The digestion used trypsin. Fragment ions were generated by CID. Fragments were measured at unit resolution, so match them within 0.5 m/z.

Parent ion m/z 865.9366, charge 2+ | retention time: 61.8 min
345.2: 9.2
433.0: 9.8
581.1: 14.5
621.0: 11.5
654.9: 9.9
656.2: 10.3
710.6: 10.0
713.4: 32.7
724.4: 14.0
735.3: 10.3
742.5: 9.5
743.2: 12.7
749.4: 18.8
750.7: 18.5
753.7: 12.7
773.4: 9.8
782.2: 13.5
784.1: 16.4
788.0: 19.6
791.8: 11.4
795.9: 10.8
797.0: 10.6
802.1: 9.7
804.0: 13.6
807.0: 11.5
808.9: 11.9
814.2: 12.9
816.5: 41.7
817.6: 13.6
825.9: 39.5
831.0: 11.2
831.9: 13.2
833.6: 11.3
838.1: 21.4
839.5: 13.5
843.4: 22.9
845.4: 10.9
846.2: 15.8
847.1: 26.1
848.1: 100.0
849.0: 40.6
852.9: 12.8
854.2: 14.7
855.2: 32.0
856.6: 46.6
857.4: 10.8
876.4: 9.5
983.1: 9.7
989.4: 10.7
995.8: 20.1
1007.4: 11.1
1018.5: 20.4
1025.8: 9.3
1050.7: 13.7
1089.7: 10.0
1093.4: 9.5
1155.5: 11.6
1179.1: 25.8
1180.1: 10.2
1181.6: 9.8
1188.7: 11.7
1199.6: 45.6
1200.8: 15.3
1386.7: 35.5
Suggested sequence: VDMGEPILYGPDVPTK
Probability: 90%
Competing matches: none in contention
PTMs: none
Chemical formula: C78H123N17O25S
Calculated mass: 1729.8597 Da
Mass error: -0.6 ppm
Explained intensity: 25%
Bonds covered: 6 of 15
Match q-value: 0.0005
Assigned peaks:
- 345.2: y3
- 713.4: y7
- 876.4: y8
- 989.4: y9
- 1199.6: y11
- 816.5: y15^2
- 742.5: b7
- 1018.5: b9
- 1386.7: b13
- 1181.6: y11-18
- 856.6: prec-18^2
- 1200.8: y11 iso1